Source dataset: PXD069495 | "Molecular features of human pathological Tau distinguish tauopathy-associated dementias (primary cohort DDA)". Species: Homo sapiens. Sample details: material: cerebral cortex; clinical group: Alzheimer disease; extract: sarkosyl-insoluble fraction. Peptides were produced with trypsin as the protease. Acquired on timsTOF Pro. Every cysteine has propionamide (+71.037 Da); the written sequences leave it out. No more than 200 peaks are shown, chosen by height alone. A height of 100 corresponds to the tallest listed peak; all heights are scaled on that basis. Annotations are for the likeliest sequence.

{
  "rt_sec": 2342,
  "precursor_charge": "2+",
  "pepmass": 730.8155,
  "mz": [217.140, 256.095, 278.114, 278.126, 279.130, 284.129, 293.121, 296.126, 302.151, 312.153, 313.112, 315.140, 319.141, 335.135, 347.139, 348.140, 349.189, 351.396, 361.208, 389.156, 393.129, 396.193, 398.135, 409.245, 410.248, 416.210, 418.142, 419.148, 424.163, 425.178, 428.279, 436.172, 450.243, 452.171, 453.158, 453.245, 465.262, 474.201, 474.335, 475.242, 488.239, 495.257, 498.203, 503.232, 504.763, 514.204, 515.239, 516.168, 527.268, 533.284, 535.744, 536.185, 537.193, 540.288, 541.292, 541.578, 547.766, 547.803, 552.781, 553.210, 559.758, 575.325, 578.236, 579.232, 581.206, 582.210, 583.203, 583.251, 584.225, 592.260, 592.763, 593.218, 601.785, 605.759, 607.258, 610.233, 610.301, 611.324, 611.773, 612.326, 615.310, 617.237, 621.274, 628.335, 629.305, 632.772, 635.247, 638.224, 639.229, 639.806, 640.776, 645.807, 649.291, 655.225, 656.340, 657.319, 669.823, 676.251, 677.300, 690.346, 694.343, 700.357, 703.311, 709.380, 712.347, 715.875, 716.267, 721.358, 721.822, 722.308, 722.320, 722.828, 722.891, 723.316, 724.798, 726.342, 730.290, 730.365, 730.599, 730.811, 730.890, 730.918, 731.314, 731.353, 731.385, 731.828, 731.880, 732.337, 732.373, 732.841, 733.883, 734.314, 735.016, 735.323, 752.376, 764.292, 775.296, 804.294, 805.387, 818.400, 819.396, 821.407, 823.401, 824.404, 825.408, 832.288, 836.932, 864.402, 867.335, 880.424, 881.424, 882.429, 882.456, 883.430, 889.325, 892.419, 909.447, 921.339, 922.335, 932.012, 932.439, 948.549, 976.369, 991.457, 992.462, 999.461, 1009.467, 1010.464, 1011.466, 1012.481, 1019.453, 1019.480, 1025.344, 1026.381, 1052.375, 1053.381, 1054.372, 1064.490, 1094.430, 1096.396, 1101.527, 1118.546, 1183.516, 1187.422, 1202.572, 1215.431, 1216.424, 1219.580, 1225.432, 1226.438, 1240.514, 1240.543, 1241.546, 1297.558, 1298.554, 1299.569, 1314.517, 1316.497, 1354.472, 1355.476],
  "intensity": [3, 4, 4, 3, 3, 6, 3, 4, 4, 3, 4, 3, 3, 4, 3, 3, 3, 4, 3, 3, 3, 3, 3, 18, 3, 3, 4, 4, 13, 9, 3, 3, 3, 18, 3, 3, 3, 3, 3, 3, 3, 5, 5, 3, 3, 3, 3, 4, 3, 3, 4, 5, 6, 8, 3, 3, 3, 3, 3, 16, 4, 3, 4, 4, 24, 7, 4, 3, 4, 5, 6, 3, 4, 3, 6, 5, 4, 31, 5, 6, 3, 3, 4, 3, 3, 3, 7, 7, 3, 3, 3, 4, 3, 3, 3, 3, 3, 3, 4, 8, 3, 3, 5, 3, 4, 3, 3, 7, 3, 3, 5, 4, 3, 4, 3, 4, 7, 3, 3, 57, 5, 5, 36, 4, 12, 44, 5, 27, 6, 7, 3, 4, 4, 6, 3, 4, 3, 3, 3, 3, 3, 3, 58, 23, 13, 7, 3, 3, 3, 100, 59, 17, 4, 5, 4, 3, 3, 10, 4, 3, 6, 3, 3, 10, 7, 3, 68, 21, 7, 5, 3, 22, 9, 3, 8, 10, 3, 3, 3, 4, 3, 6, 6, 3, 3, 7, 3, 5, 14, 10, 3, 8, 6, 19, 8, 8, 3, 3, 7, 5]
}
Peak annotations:
- b3, 278.114
- y3, 409.245
- y3 isotope, 410.248
- GGCE internal, 418.142
- y4, 540.288
- y4 isotope, 541.292
- a5, 553.210
- b5, 581.206
- b5 isotope, 582.210
- y10-H2O^2, 583.251
- y10^2, 592.260
- y10^2 isotope, 592.763
- a6, 610.233
- y5, 611.324
- y11-H2O^2, 611.773
- y5 isotope, 612.326
- b6, 638.224
- b6 isotope, 639.229
- y12-NH3^2, 640.776
- PDAMYV internal, 677.300
- p-NH3^2, 722.308
- y6, 726.342
- p^2, 730.811
- p^2 isotope, 731.314
- y7-H2O, 805.387
- y7, 823.401
- y7 isotope, 824.404
- y7 2nd isotope, 825.408
- b8-H2O, 832.288
- y8, 880.424
- y8 isotope, 881.424
- y8 2nd isotope, 882.429
- y8 3rd isotope, 883.430
- b9, 921.339
- b9 isotope, 922.335
- y9-H2O, 991.457
- y9-H2O isotope, 992.462
- y9, 1009.467
- y9 isotope, 1010.464
- y9 2nd isotope, 1011.466
- b10, 1052.375
- b10 isotope, 1053.381
- y10, 1183.516
- b11, 1215.431
- b11 isotope, 1216.424
- y11, 1240.543
- y11 isotope, 1241.546
- y12, 1297.558
- y12 isotope, 1298.554
- b12, 1314.517
Top hit: YGGCEGPDAMYVK
P(correct): 0.99
Modified residues: only the fixed ones | Formula: C63H93N15O21S2 | Monoisotopic mass: 1459.6112 Da | Precursor mass error: +3.6 ppm | Cleavages seen: 12 of 12 | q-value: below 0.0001 | Protein: Elongin-C (ELOC, Q15369) | Location: 8-20 | Species: Homo sapiens | Precursor neutral mass: 1459.616 Da | Termini: one end was not made by the enzyme | Order taken from the database: none